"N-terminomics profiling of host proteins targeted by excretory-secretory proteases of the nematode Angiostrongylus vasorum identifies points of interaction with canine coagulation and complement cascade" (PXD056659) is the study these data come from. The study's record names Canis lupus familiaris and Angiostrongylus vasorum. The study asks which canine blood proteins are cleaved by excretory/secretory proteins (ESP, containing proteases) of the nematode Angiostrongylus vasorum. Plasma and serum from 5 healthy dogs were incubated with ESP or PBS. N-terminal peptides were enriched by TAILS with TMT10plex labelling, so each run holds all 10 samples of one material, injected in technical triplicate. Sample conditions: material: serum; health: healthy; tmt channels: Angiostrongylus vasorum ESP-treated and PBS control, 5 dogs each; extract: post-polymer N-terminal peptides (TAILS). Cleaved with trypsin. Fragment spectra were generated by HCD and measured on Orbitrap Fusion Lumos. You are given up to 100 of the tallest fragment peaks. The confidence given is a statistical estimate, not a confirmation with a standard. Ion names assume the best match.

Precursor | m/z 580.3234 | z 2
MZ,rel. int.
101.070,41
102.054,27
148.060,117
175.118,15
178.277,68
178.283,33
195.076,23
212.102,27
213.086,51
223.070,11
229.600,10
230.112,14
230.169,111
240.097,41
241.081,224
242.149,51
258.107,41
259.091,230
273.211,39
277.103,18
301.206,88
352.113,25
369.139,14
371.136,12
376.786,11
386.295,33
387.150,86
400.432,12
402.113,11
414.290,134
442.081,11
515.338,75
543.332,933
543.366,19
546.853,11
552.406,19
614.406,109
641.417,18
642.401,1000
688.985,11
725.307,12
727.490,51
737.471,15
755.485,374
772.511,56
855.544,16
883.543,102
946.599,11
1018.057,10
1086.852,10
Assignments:
y1+: 148.060
y2+: 277.103
b1+: 301.206
b2+: 414.290
b3+: 543.332
b4+: 642.401
b5+: 755.485
b6+: 883.543
y2-H2O+: 259.091
y3-H2O+: 387.150
b5-H2O+: 737.471
a1+: 273.211
a2+: 386.295
a3+: 515.338
a4+: 614.406
a5+: 727.490
a6+: 855.544
internal QE-CO: 230.112
internal QE-H2O: 240.097
internal LQ: 242.149
internal QE: 258.107
imm Q: 101.070
imm E: 102.054
tag ion: 230.169
Assignment: [+229.1629]-ALEVLQEE (99%)
Mods: a TMT 6/10/11-plex tag on the N-terminus | Calculated monoisotopic mass: 1158.6335 Da | Bond coverage: 7 of 7 | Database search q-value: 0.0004 | Neutral mass: 1158.632 Da | Order taken from the database: none